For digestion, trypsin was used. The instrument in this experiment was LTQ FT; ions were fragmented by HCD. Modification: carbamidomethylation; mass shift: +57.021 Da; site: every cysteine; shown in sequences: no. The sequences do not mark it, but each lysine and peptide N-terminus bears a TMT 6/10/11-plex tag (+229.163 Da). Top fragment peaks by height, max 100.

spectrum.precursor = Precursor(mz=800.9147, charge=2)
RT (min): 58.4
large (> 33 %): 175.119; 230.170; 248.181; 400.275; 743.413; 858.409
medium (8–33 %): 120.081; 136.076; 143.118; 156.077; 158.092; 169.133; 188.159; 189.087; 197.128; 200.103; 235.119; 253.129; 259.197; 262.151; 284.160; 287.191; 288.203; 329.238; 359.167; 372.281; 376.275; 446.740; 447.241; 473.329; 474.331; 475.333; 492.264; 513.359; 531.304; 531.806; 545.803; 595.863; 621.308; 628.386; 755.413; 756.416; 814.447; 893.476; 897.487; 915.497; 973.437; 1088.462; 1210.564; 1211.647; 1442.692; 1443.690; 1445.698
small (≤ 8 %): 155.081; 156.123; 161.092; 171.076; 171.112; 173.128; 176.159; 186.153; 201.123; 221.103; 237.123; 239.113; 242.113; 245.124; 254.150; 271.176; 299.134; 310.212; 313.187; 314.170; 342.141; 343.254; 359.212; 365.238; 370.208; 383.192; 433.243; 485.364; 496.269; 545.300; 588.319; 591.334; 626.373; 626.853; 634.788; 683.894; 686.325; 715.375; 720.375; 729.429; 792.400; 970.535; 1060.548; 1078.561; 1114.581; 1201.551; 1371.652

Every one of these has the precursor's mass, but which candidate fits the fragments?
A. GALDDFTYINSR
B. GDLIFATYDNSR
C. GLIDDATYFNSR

Final answer: C, GLIDDATYFNSR. The counts of b and y ions that match are 3 for A, 5 for B and 15 for C.

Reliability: 99%
Ion assignments:
120.08	F immonium
136.08	Y immonium
158.09	y1-NH3
175.12	y1
230.17	intact tag
245.12	y2-NH3
259.20	a1
262.15	y2
287.19	b1
359.17	y3-NH3
372.28	a2
400.28	b2
485.36	a3
513.36	b3
628.39	b4
686.33	y5
743.41	b5
792.40	precursor-NH3 2+
814.45	b6
858.41	y7
897.49	b7-H2O
915.50	b7
973.44	y8
1060.55	b8-H2O
1078.56	b8
1088.46	y9
1201.55	y10